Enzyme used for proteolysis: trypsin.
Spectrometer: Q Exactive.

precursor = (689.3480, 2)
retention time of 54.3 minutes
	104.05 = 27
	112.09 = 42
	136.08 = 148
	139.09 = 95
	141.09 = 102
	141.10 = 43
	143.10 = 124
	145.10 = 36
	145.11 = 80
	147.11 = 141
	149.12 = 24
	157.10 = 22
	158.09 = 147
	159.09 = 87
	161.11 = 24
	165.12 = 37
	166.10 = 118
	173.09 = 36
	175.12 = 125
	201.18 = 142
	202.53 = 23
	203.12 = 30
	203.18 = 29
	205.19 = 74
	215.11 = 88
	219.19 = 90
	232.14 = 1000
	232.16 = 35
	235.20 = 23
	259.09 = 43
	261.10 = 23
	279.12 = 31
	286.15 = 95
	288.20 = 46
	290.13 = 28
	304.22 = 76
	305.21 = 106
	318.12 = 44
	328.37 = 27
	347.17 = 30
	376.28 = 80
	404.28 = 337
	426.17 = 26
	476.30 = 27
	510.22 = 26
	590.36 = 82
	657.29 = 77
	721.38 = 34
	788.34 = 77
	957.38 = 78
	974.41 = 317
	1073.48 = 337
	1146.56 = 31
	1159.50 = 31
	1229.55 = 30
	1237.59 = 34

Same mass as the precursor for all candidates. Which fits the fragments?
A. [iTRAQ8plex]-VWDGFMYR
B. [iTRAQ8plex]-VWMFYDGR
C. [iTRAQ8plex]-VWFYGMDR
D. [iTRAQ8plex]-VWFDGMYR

B, namely [iTRAQ8plex]-VWMFYDGR.

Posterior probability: 99%
Identified fragments:
y1 175.12
y2 232.14
y3 347.17
y4 510.22
y5 657.29
y6 788.34
y7 974.41
b1 404.28
b2 590.36
b6 1146.56
y1-NH3 158.09
y2-NH3 215.11
y7-NH3 957.38
a1 376.28
internal MF 279.12
internal WM-CO 290.13
internal WM 318.12
internal FYD 426.17
M immonium 104.05
R-NH3 immonium 112.09
Y immonium 136.08
W immonium 159.09